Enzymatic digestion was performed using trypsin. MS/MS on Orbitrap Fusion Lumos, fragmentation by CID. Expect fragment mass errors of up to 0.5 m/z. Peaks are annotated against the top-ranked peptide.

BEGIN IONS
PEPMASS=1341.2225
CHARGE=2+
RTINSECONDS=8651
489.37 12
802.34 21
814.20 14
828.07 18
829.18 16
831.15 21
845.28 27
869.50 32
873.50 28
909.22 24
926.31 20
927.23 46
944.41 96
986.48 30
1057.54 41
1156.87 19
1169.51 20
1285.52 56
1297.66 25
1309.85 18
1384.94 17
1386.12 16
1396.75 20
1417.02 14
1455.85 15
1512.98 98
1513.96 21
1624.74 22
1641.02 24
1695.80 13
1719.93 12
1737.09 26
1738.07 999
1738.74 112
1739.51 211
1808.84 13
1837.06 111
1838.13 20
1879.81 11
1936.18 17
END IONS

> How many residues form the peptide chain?
It contains 25 residues.

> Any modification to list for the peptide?
Yes, modified as follows: carbamidomethylation on C7 and a TMT 6/10/11-plex tag on K25.

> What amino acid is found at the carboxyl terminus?
Lysine, symbol K.

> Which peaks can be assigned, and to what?
- y2, 489.37
- y5, 802.34
- b8, 845.28
- y16++, 869.50
- y6, 873.50
- b9-NH3, 927.23
- b9, 944.41
- y7, 986.48
- y8, 1057.54
- b12, 1169.51
- b14, 1297.66
- y13, 1512.98
- y13 isotope, 1513.96
- b17, 1624.74
- y15, 1641.02
- b18, 1695.80
- y16, 1738.07
- b19, 1808.84
- y17, 1837.06
- y17 isotope, 1838.13
- b20, 1879.81

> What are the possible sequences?
NAIDDGC[Carbamidomethyl]VVPGAGAVEVALAEALIK[TMT6plex] - 99%

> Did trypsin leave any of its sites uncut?
No, none.